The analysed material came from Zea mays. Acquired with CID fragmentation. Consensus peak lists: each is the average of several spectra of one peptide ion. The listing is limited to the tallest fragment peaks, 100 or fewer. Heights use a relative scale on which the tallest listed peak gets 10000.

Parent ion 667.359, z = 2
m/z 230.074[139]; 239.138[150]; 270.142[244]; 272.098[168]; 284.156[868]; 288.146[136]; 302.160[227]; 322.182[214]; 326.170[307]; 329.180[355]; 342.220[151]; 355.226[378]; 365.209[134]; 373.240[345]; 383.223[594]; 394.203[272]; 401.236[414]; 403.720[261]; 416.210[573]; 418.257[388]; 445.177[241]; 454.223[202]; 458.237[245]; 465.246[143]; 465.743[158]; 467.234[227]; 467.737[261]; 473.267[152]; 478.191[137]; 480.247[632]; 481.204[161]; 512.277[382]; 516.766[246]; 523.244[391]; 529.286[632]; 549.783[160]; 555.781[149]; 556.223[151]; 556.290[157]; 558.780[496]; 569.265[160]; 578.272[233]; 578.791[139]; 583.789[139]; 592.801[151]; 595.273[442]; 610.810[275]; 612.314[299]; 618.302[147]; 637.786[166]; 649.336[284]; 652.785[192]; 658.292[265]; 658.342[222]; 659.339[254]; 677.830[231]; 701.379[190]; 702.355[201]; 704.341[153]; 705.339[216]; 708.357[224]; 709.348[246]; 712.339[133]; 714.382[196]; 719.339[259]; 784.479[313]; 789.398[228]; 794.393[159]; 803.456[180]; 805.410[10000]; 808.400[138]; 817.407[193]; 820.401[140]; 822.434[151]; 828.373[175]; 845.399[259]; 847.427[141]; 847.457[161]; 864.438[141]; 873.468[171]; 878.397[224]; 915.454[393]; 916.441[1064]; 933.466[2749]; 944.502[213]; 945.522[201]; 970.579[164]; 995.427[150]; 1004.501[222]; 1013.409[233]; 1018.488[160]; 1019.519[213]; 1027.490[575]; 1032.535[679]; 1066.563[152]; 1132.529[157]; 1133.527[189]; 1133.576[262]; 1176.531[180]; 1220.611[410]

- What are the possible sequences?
  #1 ISTVQPLDSAFR	0.99

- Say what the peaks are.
  * 270.142 = int(STV-H2O)
* 284.156 = b3-H2O
* 288.146 = int(STV)
* 302.160 = b3
* 322.182 = y2
* 326.170 = int(PLD)
* 329.180 = int(TVQ)
* 373.240 = a4
* 383.223 = b4-H2O
* 394.203 = y7-H2O^2+
* 401.236 = b4
* 416.210 = int(STVQ)
* 454.223 = int(QPLD)
* 458.237 = y8-H2O^2+
* 467.234 = y8^2+
* 467.737 = y8^2+ iso1
* 480.247 = y4
* 516.766 = y9^2+
* 529.286 = b5
* 558.780 = y10-NH3^2+
* 595.273 = y5
* 610.810 = y11^2+
* 658.342 = precursor-H2O^2+
* 708.357 = y6
* 805.410 = y7
* 915.454 = y8-H2O
* 916.441 = y8-NH3
* 933.466 = y8
* 1032.535 = y9
* 1133.576 = y10
* 1220.611 = y11

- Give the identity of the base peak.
  You are looking at y7 at m/z 805.410, which corresponds to the last 7 residues (PLDSAFR), charge 1+.

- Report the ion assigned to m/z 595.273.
  The peak at m/z 595.273 is the ion y5, which here means the last 5 residues (DSAFR), charge 1+.

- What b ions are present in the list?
  b3, b4 and b5.